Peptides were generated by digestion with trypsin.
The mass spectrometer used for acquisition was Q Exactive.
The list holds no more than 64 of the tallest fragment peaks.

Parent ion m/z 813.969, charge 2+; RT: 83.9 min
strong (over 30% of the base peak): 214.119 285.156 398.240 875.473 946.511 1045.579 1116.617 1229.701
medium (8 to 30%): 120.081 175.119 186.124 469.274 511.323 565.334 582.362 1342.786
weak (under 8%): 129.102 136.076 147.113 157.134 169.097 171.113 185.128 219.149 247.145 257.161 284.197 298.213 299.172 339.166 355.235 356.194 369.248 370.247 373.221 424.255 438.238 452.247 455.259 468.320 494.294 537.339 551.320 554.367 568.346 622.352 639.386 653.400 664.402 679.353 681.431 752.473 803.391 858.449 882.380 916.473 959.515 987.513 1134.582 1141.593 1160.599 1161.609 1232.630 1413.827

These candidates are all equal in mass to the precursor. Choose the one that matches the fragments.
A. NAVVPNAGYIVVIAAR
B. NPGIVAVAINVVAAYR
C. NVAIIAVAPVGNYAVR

Pick C, NVAIIAVAPVGNYAVR. b and y ions matched: 4 for A, 1 for B and 17 for C.

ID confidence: very high
Assignments:
* 175.119 = y1
* 679.353 = y6
* 875.473 = y8
* 438.238 = y8(2+)
* 946.511 = y9
* 1045.579 = y10
* 1116.617 = y11
* 1229.701 = y12
* 1342.786 = y13
* 1413.827 = y14
* 214.119 = b2
* 285.156 = b3
* 398.240 = b4
* 511.323 = b5
* 582.362 = b6
* 681.431 = b7
* 752.473 = b8
* 858.449 = y8-NH3
* 494.294 = b5-NH3
* 565.334 = b6-NH3
* 664.402 = b7-NH3
* 186.124 = a2
* 257.161 = a3
* 370.247 = a4
* 554.367 = a6
* 157.134 = AI-CO internal
* 169.097 = AP internal
* 171.113 = VA internal
* 185.128 = AI internal
* 284.197 = VAI internal
* 298.213 = AII internal
* 355.235 = IAVA internal
* 369.248 = AIIA internal
* 136.076 = imm. Y